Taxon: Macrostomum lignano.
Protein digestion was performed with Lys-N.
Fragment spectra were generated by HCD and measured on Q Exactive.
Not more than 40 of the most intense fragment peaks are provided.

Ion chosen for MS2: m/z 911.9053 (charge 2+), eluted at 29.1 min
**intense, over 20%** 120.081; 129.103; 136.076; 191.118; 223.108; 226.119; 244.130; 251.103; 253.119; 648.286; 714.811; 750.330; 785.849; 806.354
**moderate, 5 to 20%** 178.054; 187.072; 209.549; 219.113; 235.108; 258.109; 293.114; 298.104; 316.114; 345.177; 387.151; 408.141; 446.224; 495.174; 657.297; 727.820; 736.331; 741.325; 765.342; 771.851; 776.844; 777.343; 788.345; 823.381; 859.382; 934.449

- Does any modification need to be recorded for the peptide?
  None to report.

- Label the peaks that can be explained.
  imm. F at 120.08; y2+ at 253.12; imm. Y at 136.08; b2+ at 244.13; b8+ at 806.35; b6+ at 648.29; int SY-CO at 223.11; b15++ at 785.85; b13++ at 714.81; b14++ at 750.33; b2-H2O+ at 226.12; int SY at 251.10; int AF-CO at 191.12; int DAA at 258.11; b9+ at 934.45; int AF at 219.11; int DA at 187.07; b3+ at 345.18; b12++ at 657.30; b8-H2O+ at 788.35; int YED at 408.14; int YE at 293.11; int EDA at 316.11; b15-H2O++ isotope at 777.34; b14-H2O++ at 741.33; int EDAA at 387.15; b15-H2O++ at 776.84; b16++ at 859.38; y2-H2O+ at 235.11; int EDA-H2O at 298.10; b4+ at 446.22; int SYED at 495.17

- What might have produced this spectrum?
  KDTTSDSAKSYEDAAFS (99%)

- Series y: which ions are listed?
  y2.